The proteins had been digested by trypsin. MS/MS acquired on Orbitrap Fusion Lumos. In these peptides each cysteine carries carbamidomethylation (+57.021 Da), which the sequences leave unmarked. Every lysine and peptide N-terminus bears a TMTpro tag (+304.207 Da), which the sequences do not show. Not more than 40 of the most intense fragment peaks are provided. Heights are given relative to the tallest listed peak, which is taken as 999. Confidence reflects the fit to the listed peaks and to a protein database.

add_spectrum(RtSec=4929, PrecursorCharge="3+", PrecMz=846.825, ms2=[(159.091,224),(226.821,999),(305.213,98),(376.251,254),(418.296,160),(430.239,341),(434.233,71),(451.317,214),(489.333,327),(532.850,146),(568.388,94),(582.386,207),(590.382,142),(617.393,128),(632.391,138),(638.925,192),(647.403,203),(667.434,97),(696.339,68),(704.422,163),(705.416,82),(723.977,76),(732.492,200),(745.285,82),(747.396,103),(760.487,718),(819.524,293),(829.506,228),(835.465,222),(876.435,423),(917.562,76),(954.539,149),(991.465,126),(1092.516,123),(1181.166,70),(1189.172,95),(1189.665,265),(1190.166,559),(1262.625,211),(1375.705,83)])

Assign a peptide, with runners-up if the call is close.
  LVDKVIGITN(deam)EEAISTAR, 99%

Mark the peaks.
760.487 (internal DKVI); 876.435 (y8); 1262.625 (y12); 582.386 (b5²⁺); 647.403 (internal VDK); 638.925 (b6²⁺); 418.296 (b1); 532.850 (b4²⁺); 632.391 (b3); 991.465 (y9); 1092.516 (y10); 747.396 (y7); 305.213 (intact tag); 667.434 (b7²⁺); 1375.705 (y13); 723.977 (b8²⁺); 434.233 (y4)

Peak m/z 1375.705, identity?
For m/z 1375.705, the assignment is y13: the last 13 residues (IGITNEEAISTAR), charge 1+.

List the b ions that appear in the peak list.
b1, b3, b4, b5, b6, b7 and b8.